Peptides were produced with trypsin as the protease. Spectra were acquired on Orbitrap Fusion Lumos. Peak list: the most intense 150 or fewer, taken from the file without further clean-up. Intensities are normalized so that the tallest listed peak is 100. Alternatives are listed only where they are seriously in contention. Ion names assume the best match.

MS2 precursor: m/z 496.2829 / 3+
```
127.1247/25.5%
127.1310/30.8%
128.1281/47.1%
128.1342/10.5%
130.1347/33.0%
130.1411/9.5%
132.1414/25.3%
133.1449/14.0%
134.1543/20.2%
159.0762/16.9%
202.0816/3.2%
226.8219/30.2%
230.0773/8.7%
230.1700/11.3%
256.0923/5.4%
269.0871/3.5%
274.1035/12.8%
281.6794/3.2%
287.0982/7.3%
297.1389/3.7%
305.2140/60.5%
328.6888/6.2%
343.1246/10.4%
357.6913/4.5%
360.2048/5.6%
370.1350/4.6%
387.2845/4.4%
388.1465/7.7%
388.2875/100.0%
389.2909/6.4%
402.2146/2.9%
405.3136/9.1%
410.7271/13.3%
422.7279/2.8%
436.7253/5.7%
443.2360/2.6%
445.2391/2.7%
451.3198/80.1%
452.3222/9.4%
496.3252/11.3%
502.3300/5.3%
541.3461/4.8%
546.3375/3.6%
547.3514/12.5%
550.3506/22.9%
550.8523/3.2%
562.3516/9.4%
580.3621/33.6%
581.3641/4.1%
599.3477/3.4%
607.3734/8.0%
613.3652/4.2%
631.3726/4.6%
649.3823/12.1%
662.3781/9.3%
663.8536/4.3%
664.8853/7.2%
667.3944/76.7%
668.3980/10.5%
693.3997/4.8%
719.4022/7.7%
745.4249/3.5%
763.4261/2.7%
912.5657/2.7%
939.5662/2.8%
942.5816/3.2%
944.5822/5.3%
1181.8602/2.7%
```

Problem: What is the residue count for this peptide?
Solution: Its length is 8 residues.

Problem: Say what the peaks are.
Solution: tag reporter = 127.1247; tag reporter = 127.1310; tag reporter = 128.1281; tag reporter = 128.1342; tag reporter = 130.1347; tag reporter = 130.1411; tag reporter = 132.1414; tag reporter = 133.1449; tag reporter = 134.1543; b2 = 159.0762; int DN-CO = 202.0816; int DN = 230.0773; b3-H2O = 256.0923; b3 = 274.1035; y2-H2O 2+ = 281.6794; int GDN = 287.0982; intact tag = 305.2140; b4-H2O = 370.1350; b4 = 388.1465; b5-NH3 2+ = 402.2146; b5 2+ = 410.7271; b6-H2O 2+ = 445.2391; y1 = 451.3198; y1 13C = 452.3222; y4-H2O 2+ = 541.3461; int NK[+304.2071] = 547.3514; y4 2+ = 550.3506; y4 2+ 13C = 550.8523; y2-H2O = 562.3516; y2 = 580.3621; y2 13C = 581.3641; y5 2+ = 607.3734; y3-H2O = 649.3823; int DNK[+304.2071] = 662.3781; y6 2+ = 664.8853; y3 = 667.3944; y3 13C = 668.3980; y7 2+ = 693.3997; int GDNK[+304.2071] = 719.4022; int NK[+304.2071]SE = 763.4261

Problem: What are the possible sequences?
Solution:
- TGDNK[+304.2071]SEK[+304.2071] [very high]

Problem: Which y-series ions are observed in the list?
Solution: y1, y2, y3, y4, y5, y6 and y7.